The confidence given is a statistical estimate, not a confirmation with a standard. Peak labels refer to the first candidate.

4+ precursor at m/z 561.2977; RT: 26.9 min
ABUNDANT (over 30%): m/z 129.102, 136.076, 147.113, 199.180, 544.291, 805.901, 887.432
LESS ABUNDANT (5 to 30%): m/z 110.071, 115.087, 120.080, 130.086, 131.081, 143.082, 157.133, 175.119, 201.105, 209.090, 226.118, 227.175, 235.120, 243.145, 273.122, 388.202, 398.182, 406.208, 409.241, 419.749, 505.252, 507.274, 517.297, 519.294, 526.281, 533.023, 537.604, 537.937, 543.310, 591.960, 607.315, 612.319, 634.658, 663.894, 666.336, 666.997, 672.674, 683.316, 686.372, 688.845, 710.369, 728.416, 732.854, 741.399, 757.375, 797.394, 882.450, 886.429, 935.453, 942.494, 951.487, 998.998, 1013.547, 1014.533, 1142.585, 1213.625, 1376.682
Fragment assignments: y_1 at 147.113, y_3 at 409.241, y_8 at 1013.547, y_8^2+ at 507.274, y_9 at 1142.585, y_10 at 1213.625, y_10^2+ at 607.315, y_11 at 1376.682, y_11^2+ at 688.845, y_12^2+ at 757.375, y_12^3+ at 505.252, y_13^2+ at 805.901, y_13^3+ at 537.604, y_14^2+ at 887.432, y_14^3+ at 591.960, y_15^2+ at 951.487, y_15^3+ at 634.658, y_16^3+ at 672.674, y_17^3+ at 710.369, y_17^4+ at 533.023, b_2 at 227.175, b_16^2+ at 998.998, b_16^3+ at 666.336, y_1-18 at 129.102, y_1-17 at 130.086, y_13-17^2+ at 797.394, a_2 at 199.180, int. PH at 235.120, int. NK at 243.145, int. YPH at 398.182, int. NKY at 406.208, int. LNKY at 519.294, imm(H) at 110.071, imm(Y) at 136.076, y_13^3+ 13C at 537.937
Best match: LLNKYPHYAEAYVRDYVK
P(correct): 99%
Molecular formula: C106H156N26O28 | Monoisotopic mass: 2241.1582 Da | Share of listed intensity explained: 70% | Neutral mass: 2241.162 Da | Order taken from the database: A11-D15

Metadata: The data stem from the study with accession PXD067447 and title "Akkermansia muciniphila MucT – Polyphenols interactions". Sample source (organism): Akkermansia muciniphila ATCC BAA-835. Conditions of this sample: strain: MucT (ATCC BAA-835); material: cells; medium: basal medium; treatment: vehicle control; time: 21 h. The proteins underwent trypsin digestion. Instrument: Orbitrap Exploris 480, HCD.